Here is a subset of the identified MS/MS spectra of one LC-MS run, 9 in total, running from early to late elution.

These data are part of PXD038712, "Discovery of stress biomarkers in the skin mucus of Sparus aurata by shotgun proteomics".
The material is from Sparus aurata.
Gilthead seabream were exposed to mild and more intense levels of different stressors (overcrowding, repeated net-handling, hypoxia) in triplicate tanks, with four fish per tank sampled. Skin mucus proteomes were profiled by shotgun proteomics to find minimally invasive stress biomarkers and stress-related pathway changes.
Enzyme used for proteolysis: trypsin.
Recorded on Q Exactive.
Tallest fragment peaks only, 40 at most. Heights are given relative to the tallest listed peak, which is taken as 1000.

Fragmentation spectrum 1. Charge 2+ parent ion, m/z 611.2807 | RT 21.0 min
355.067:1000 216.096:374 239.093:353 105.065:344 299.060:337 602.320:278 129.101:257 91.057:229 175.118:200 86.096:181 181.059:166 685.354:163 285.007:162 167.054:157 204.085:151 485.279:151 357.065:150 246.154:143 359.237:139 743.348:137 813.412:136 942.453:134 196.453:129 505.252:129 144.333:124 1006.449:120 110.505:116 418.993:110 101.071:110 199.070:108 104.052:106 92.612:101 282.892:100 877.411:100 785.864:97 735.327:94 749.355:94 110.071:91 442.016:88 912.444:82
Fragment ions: 86.096 [L/I immonium], 101.071 [Q immonium], 104.052 [M immonium], 175.118 [y1], 199.070 [b2-NH3], 216.096 [b2], 246.154 [y2], 359.237 [y3], 602.320 [y6], 685.354 [y7-CH4SO], 749.355 [y7], 813.412 [y8-CH4SO], 877.411 [y8], 942.453 [y9-CH4SO], 1006.449 [y9]
Sequences that fit:
1) SQEQM(+15.99)GADIAR (near certain)
PTMs: oxidation on M5
Monoisotopic mass: 1220.5456 Da
Precursor error: +1.1 ppm
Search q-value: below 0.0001
Neutral mass: 1220.547 Da

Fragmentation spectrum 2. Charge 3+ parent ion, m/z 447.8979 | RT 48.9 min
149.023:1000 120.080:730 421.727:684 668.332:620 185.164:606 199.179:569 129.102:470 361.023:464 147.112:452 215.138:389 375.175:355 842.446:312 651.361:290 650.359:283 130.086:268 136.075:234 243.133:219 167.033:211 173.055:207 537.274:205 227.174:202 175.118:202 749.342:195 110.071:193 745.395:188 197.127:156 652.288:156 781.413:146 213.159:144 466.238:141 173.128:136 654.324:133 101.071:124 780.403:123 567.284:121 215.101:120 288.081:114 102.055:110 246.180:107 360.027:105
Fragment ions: 110.071 [H immonium], 120.080 [F immonium], 129.102 [y1-H2O], 130.086 [y1-NH3], 147.112 [y1], 185.164 [a2], 213.159 [b2], 246.180 [y2], 288.081 [int(DGD)], 421.727 [y8++], 745.395 [y7], 842.446 [y8]
Sequences that fit:
1) IVDGDPGGHFTVK (very likely)
PTMs: none
Monoisotopic mass: 1340.6725 Da
Precursor error: -0.4 ppm
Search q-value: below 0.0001
Neutral mass: 1340.672 Da

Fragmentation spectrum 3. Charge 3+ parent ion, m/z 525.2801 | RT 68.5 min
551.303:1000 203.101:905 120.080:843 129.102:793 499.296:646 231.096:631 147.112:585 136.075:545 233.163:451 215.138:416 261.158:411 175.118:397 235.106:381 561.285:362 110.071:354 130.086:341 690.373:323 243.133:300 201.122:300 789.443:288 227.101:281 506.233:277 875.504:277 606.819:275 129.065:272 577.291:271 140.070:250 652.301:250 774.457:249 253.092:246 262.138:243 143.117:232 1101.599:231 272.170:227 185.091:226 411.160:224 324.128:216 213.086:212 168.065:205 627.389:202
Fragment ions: 120.080 [F immonium], 175.118 [y1], 203.101 [a2], 213.086 [b2-H2O], 231.096 [b2], 499.296 [y4], 551.303 [y9++], 606.819 [y10-H2O++], 627.389 [y5], 774.457 [y6], 875.504 [y7], 1101.599 [y9]
Sequences that fit:
1) TELEPETFKPNLR (near certain)
PTMs: none
Monoisotopic mass: 1572.8148 Da
Precursor error: +2.3 ppm
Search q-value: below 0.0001
Neutral mass: 1572.818 Da
Further peaks fit a co-eluting peptide: DHASIQMNIAEVDK/3 at m/z 524.25, with 147.112 [y1], 253.092 [b2], 262.138 [y2], 324.128 [b3], 411.160 [b4], 561.285 [y5], 652.301 [b6]

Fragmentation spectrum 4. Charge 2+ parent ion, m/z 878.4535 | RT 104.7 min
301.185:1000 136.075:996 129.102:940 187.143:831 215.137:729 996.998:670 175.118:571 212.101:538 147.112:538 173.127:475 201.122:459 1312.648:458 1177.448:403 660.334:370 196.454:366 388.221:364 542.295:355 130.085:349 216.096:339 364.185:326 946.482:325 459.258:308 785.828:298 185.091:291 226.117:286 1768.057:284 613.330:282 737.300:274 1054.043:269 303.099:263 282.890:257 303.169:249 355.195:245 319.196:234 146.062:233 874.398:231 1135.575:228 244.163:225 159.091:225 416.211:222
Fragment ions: 129.102 [y1-H2O], 130.085 [y1-NH3], 147.112 [y1], 187.143 [a2], 212.101 [int(GGP)], 215.137 [b2], 216.096 [int(SAG)], 301.185 [y3], 355.195 [b4-H2O], 416.211 [y4], 660.334 [y6], 1312.648 [y13]
Sequences that fit:
1) TLASAGGPDNLVMLDPGK (very likely)
PTMs: none
Monoisotopic mass: 1754.8873 Da
Precursor error: +2.9 ppm
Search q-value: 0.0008
Neutral mass: 1754.892 Da

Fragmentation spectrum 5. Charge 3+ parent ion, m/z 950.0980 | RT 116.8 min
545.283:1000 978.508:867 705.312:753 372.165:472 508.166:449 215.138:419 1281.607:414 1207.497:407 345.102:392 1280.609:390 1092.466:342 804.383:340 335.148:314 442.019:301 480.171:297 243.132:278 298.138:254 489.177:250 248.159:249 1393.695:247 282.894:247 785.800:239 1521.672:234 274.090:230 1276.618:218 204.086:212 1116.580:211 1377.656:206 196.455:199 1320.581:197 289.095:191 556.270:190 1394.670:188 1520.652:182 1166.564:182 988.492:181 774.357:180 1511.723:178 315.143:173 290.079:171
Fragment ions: 335.148 [y2], 372.165 [b3], 545.283 [y4], 556.270 [int(PTTAAN)], 705.312 [y5], 804.383 [y6], 1092.466 [y8], 1207.497 [y9], 1320.581 [y10], 1520.652 [y12]
Sequences that fit:
1) NAWQTPTTAANTAAELDC(+57.02)QVC(+57.02)PIC(+57.02)R (very likely)
PTMs: carbamidomethylation on C18, carbamidomethylation on C21 and carbamidomethylation on C24
Monoisotopic mass: 2847.2738 Da
Precursor error: -0.6 ppm
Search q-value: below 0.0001
Neutral mass: 2847.272 Da

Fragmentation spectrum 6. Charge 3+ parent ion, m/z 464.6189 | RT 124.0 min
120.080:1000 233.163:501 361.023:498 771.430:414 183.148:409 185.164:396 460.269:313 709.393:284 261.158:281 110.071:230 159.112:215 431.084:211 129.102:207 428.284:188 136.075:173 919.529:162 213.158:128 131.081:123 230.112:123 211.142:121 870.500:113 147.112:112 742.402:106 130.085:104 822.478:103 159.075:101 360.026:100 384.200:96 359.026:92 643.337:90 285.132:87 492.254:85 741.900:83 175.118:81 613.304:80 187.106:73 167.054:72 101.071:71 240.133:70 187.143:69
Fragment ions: 110.071 [H immonium], 120.080 [F immonium], 129.102 [y1-H2O], 130.085 [y1-NH3], 147.112 [y1], 183.148 [int(IP-CO)], 185.164 [int(LV-CO)], 211.142 [int(IP)], 213.158 [int(LV)], 233.163 [a2], 261.158 [b2], 428.284 [y4], 460.269 [y9++], 492.254 [int(PIGSH)], 709.393 [y7], 822.478 [y8], 919.529 [y9]
Sequences that fit:
1) FLVIPIGSHPLAK (near certain)
PTMs: none
Monoisotopic mass: 1390.8337 Da
Precursor error: +0.9 ppm
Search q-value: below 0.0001
Neutral mass: 1390.835 Da

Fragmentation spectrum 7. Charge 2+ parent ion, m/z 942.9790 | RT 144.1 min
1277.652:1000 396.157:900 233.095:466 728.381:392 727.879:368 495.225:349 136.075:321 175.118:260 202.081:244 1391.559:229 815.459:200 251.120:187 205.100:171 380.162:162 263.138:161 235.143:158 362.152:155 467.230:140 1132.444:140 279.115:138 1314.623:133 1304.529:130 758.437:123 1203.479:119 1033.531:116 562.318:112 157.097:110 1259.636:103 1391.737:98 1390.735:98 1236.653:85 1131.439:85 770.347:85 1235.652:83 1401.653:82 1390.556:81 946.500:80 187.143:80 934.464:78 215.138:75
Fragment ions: 136.075 [Y immonium], 157.097 [int(VG)], 205.100 [a2], 233.095 [b2], 235.143 [int(YV-CO)], 263.138 [int(YV)], 396.157 [b3], 467.230 [a4], 495.225 [b4], 562.318 [y6], 758.437 [y8], 815.459 [y9], 934.464 [precursor-NH3++], 946.500 [y10], 1033.531 [y11], 1259.636 [y13-H2O], 1277.652 [y13], 1390.735 [y14], 1391.737 [y14 isotope]
Sequences that fit:
1) TMYVIPFSMGPVGSALSK (near certain)
PTMs: none
Monoisotopic mass: 1883.9525 Da
Precursor error: -4.8 ppm
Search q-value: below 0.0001
Neutral mass: 1883.943 Da

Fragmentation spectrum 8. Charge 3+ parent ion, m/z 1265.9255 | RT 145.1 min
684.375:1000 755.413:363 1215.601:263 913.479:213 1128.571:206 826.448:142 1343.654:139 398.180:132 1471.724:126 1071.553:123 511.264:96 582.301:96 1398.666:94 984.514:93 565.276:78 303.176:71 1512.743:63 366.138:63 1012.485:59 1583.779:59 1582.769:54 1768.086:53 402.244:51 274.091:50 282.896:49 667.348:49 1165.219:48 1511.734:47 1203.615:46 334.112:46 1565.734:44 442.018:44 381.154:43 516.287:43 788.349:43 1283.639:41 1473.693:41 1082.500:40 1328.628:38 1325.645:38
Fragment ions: 303.176 [y2], 381.154 [b3-NH3], 398.180 [b3], 402.244 [y3], 511.264 [b4], 516.287 [y4], 565.276 [b5-NH3], 582.301 [b5], 667.348 [y6-NH3], 684.375 [y6], 755.413 [y7], 826.448 [y8], 913.479 [y9], 984.514 [y10], 1012.485 [b9], 1071.553 [y11], 1128.571 [y12], 1215.601 [y13], 1283.639 [b12], 1325.645 [y14-H2O], 1343.654 [y14], 1398.666 [b13], 1471.724 [y15], 1511.734 [b14], 1512.743 [b14 isotope], 1582.769 [b15], 1583.779 [b15 isotope]
Sequences that fit:
1) NPWLAGPEFSLADIAC(+57.02)YC(+57.02)C(+57.02)VQQSGSASAAPANVQR (very likely)
PTMs: carbamidomethylation on C16, carbamidomethylation on C18 and carbamidomethylation on C19
Monoisotopic mass: 3794.7239 Da
Precursor error: +8.1 ppm
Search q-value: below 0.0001
Neutral mass: 3794.755 Da

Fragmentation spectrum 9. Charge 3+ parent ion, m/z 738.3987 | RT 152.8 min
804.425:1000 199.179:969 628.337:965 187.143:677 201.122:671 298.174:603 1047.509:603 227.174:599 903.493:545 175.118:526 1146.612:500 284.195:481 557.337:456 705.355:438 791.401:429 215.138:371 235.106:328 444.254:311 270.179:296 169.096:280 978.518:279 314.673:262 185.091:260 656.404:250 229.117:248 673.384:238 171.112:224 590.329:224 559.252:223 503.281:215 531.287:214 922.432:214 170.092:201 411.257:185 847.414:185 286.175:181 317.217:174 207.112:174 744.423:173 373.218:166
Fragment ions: 185.091 [b2], 270.179 [a3], 298.174 [b3], 411.257 [b4], 503.281 [y4], 673.384 [y6], 744.423 [y7], 978.518 [y9], 1146.612 [y11]
Sequences that fit:
1) (+42.01)-AAIINSNLDIPASFAGILNEK (very likely)
PTMs: acetylation on the N-terminus
Monoisotopic mass: 2212.1739 Da
Precursor error: +0.1 ppm
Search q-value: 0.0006
Neutral mass: 2212.174 Da
Further peaks fit a co-eluting peptide: IIGVDSDFFANMVVDAAMAVK/3 at m/z 738.37, with 227.174 [b2], 284.195 [b3], 317.217 [y3], 590.329 [y6], 705.355 [y7], 804.425 [y8], 847.414 [b8], 903.493 [y9]